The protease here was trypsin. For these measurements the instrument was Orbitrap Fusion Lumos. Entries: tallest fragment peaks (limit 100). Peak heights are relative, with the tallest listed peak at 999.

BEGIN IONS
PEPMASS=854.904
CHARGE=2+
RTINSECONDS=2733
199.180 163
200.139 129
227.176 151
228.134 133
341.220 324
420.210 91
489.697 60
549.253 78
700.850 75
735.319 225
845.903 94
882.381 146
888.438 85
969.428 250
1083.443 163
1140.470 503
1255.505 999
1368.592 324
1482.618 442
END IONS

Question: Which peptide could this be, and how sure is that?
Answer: ILNLDGNSFGEEGSEK (very high, 99%)

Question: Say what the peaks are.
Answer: 1255.505 -> y12, 1140.470 -> y11, 1482.618 -> y14, 341.220 -> b3, 1368.592 -> y13, 969.428 -> y9, 735.319 -> y7, 199.180 -> a2, 1083.443 -> y10, 227.176 -> b2, 882.381 -> y8, 228.134 -> internal LN, 200.139 -> internal LN-CO, 845.903 -> precursor-H2O^2, 420.210 -> y4, 549.253 -> y5

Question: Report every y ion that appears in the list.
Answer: y4, y5, y7, y8, y9, y10, y11, y12, y13 and y14.

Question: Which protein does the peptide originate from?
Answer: Ran GTPase-activating protein (RanGAP, Q9VIW3), residues 321 to 336.

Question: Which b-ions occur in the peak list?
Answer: b2 and b3.

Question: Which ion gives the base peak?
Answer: m/z: 1255.505 | Ion: y12 | Description: the last 12 residues (DGNSFGEEGSEK), charge 1+